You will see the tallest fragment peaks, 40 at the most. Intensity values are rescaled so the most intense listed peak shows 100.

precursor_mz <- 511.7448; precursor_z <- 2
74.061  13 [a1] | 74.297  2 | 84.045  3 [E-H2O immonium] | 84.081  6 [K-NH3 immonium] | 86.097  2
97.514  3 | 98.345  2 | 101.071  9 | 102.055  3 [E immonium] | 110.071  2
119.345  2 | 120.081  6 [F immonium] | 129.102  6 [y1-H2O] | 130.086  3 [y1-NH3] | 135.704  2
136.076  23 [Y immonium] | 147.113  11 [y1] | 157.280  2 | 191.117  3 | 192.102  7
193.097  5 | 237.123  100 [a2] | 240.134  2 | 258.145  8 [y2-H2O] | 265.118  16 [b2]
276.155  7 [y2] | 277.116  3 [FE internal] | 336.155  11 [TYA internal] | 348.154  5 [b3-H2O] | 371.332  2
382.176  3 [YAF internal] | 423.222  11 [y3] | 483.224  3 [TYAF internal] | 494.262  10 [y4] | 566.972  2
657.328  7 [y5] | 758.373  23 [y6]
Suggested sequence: TYTYAFEK
Reliability: near certain, 99%
PTMs: none | Chemical formula: C49H67N9O15 | Precursor error: -0.6 ppm | Observed mass: 1021.475 Da | Order not shown by the fragments: T1-Y2

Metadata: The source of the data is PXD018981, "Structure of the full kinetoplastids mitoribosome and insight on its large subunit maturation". Organisms in this study: Leishmania tarentolae and Trypanosoma cruzi cruzi. Peptides were generated by digestion with trypsin. Recorded on Q Exactive.